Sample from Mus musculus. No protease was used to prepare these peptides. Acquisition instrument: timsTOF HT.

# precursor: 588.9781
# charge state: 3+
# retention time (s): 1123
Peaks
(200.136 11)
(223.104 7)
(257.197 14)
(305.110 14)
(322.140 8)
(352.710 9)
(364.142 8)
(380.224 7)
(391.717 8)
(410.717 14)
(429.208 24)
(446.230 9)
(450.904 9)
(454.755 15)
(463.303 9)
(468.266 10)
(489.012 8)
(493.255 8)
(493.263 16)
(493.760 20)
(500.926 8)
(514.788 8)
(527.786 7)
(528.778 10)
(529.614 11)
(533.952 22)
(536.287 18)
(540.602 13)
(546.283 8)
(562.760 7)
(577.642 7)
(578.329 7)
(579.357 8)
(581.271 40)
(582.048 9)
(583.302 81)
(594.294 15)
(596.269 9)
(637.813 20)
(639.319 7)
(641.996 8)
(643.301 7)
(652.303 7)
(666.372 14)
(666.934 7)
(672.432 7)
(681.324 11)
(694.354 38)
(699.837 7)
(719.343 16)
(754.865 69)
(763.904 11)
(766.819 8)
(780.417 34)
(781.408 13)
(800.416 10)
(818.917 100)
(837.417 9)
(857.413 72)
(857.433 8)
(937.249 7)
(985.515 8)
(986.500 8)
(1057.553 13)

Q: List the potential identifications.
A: {"KKAYSMAKYLRDSGF": 0.99}

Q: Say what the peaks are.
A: 223.104 y_2 +GF, 581.271 y_5 +RDS, 694.354 y_6 +L, 857.413 y_7 +Y, 429.208 y_7^2+, 985.515 y_8 +K, 493.255 y_8^2+, 528.778 y_9^2+ +A, 594.294 y_10^2+ +M, 637.813 y_11^2+ +S, 719.343 y_12^2+ +Y, 754.865 y_13^2+ +A, 818.917 y_14^2+ +K, 257.197 b_2 +KK, 578.329 b_5 +AYS, 780.417 b_7 +MA, 454.755 b_8^2+ +K, 536.287 b_9^2+ +Y, 800.416 b_14^2+, 583.302 p-NH3^3+, 322.140 int. AYS

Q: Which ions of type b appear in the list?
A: b2, b5, b7, b8, b9 and b14.

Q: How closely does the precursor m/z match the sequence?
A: The calculated m/z is 588.9749, so the error is +5.4 ppm.